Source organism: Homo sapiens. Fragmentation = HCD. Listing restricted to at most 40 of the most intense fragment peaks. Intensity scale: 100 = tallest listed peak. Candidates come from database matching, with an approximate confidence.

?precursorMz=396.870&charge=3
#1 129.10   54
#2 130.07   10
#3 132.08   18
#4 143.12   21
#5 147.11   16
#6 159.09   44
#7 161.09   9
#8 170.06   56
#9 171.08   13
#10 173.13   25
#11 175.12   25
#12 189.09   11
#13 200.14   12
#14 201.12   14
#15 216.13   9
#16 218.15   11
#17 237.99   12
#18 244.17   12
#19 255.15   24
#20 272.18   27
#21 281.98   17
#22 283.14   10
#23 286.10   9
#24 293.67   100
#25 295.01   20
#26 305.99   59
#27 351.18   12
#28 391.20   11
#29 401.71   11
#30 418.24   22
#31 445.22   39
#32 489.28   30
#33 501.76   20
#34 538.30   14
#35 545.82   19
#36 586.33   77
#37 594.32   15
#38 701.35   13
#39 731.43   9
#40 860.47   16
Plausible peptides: {"WLSTDPAKDR": 0.90}
Mods: none
Intensity explained: 53%
Source protein: Nucleoporin Nup43 (NUP43, Q8NFH3)
Organism: Homo sapiens
Order taken from the database: K8-D9
Peak assignments:
175.12 y1
418.24 y3
489.28 y4
586.33 y5
293.67 y5(2+)
701.35 y6
351.18 y6(2+)
401.71 y7(2+)
445.22 y8(2+)
501.76 y9(2+)
272.18 a2
391.20 parent-NH3(3+)
161.09 int ST-CO
171.08 int ST-H2O
173.13 int LS-CO
189.09 int ST
201.12 int LS
159.09 imm(W)